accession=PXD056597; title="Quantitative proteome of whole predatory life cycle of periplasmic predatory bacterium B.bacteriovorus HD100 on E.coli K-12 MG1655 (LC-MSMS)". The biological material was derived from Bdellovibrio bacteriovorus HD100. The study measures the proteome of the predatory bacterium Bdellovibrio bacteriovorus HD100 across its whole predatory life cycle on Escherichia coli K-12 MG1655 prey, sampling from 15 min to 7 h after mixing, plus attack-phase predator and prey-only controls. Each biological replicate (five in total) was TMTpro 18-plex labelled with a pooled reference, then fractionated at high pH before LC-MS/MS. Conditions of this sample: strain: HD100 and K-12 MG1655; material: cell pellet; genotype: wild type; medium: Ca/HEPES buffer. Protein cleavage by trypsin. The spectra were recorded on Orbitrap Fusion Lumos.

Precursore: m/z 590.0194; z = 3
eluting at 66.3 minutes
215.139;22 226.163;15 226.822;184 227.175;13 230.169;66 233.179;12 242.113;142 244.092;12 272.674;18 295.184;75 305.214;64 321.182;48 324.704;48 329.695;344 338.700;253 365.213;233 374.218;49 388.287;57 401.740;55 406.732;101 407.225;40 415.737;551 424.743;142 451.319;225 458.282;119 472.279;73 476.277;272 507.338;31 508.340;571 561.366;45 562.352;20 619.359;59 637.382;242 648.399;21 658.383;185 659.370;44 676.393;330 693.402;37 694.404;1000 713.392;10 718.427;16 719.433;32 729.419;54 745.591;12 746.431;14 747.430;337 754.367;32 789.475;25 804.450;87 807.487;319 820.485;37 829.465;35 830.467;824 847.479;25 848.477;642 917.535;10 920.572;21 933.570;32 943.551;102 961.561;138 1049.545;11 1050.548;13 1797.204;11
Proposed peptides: {"(tmtpro)-GNLSATIIGEGK(tmtpro)": "near certain"}
Modified residues: a TMTpro tag on the N-terminus and a TMTpro tag on K12 | Calculated monoisotopic mass: 1767.0387 Da | Precursor error: -1.3 ppm | Intensity explained: 68% | Bond coverage: 9 of 11 | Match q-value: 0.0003 | Source protein: Uncharacterized protein (Bd1399, Q6MN62) | Species: Bdellovibrio bacteriovorus | Observed mass: 1767.036 Da | Order not fixed by the main ion series: G1-N2, L3-S4
Fragment assignments: 694.404 -> y4 | 830.467 -> b6-H2O | 848.477 -> b6 | 508.340 -> y2 | 747.430 -> b5 | 676.393 -> b4 | 807.487 -> y5 | 476.277 -> b2 | 338.700 -> y4-H2O 2+ | 637.382 -> y3 | 451.319 -> y1 | 658.383 -> b4-H2O | 961.561 -> b7 | 943.551 -> b7-H2O | 305.214 -> intact tag | 729.419 -> b5-H2O | 561.366 -> a3 | 659.370 -> b4-NH3 | 820.485 -> a6 | 933.570 -> a7 | 719.433 -> a5 | 789.475 -> y5-H2O | 215.139 -> TI internal | 648.399 -> a4 | 920.572 -> y6 | 226.163 -> y1 2+ | 227.175 -> II internal | 244.092 -> GEG internal